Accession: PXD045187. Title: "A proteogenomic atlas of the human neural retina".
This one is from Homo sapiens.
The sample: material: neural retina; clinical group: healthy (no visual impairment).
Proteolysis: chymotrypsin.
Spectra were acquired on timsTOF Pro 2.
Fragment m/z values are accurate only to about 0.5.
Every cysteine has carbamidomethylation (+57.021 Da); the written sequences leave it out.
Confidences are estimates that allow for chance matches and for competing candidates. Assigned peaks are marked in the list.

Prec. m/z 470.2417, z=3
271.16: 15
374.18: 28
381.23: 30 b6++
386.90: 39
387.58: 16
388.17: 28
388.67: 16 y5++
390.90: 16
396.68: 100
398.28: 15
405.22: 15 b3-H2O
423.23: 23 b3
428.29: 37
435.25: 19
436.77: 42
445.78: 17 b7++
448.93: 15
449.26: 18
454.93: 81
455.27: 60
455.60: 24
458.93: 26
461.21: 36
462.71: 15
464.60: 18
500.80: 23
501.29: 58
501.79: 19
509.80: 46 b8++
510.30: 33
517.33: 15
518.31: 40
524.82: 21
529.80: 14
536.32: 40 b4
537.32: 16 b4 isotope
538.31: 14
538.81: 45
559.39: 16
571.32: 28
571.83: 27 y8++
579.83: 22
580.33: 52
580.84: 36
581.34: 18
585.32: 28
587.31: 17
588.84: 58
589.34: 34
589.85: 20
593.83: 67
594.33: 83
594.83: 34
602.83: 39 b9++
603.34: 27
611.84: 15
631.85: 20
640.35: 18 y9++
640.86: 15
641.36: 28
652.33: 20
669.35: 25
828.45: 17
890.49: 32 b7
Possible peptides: {"EHRIPKEQWW": 0.99}
Chemical formula: C66H93N19O16
Calculated monoisotopic mass: 1407.7048 Da
Precursor mass error: -1.1 ppm
Matched intensity: 17%
Cleavages seen: 9 of 9
Residues the ladder does not order: none